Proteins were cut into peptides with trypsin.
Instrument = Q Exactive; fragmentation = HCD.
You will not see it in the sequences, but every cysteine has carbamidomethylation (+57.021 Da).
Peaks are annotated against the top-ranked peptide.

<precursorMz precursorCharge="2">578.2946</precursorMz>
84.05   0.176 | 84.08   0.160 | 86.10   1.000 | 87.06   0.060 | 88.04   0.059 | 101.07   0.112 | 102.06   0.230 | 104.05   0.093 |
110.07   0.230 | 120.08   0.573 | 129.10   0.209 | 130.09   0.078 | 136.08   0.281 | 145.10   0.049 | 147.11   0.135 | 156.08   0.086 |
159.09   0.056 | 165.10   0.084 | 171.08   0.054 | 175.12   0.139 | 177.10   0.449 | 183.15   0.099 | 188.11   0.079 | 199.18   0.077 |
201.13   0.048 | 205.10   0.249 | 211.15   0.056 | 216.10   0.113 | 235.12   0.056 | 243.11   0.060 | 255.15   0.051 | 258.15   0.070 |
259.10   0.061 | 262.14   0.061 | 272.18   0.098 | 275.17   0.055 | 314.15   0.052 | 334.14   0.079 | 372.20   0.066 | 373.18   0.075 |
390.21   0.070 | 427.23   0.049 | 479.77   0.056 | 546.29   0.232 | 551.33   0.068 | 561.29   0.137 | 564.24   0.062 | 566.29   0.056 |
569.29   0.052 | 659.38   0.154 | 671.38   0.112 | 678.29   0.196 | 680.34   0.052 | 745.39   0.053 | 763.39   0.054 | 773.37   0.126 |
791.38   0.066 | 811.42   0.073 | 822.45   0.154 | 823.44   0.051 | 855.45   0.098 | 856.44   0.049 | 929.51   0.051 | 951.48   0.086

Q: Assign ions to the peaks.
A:
* 147.11 = y1 +K
* 262.14 = y2 +D
* 390.21 = y3 +Q
* 546.29 = y5 +GV
* 659.38 = y6 +L
* 822.45 = y7 +Y
* 951.48 = y8 +E
* 205.10 = b2 +GF
* 334.14 = b3 +E
* 129.10 = y1-H2O
* 130.09 = y1-NH3
* 372.20 = y3-H2O
* 373.18 = y3-NH3
* 177.10 = a2
* 569.29 = p-H2O²⁺
* 84.05 = immonium E-H2O
* 84.08 = immonium K-NH3
* 86.10 = immonium L/I
* 88.04 = immonium D
* 101.07 = immonium Q
* 102.06 = immonium E
* 120.08 = immonium F
* 136.08 = immonium Y

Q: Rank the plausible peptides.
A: GFEYLGVQDK
Posterior probability: 99%

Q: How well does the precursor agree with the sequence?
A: The theoretical value, m/z 578.2877, yields a relative error of +12.0 ppm.

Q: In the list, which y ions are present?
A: y1, y2, y3, y5, y6, y7 and y8.

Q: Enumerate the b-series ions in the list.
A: b2 and b3.

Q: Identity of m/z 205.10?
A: That peak, m/z 205.10, is b2: the first 2 residues (GF), charge 1+.